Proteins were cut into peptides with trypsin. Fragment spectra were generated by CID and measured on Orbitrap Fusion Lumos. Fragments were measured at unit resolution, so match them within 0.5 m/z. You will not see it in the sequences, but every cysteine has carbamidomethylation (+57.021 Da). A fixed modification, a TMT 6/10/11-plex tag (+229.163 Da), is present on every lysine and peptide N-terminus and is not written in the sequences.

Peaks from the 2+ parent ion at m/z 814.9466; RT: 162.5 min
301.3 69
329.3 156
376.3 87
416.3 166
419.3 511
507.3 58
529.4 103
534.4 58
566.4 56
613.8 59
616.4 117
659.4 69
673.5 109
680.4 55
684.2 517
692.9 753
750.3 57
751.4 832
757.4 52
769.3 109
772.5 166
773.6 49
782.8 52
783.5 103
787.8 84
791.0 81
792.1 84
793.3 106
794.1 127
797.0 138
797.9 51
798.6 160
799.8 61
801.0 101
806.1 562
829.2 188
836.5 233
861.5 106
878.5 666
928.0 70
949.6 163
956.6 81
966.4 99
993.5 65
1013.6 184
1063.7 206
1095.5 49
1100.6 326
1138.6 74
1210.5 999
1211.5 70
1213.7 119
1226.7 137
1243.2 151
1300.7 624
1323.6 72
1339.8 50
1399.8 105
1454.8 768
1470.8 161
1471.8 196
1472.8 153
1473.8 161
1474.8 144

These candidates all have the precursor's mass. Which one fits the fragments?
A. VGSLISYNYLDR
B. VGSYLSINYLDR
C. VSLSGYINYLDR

The answer is C.

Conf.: very strong
Peaks accounted for: a1 (301.3); b1 (329.3); b2 (416.3); y8^2 (507.3); b3 (529.4); y4 (566.4); b4 (616.4); b5 (673.5); y5 (680.4); precursor-H2O^2 (806.1); b6 (836.5); b7 (949.6); y7 (956.6); y8 (1013.6); b8 (1063.7); y9 (1100.6); y10 (1213.7); b9 (1226.7); y11 (1300.7); b10 (1339.8); b11 (1454.8)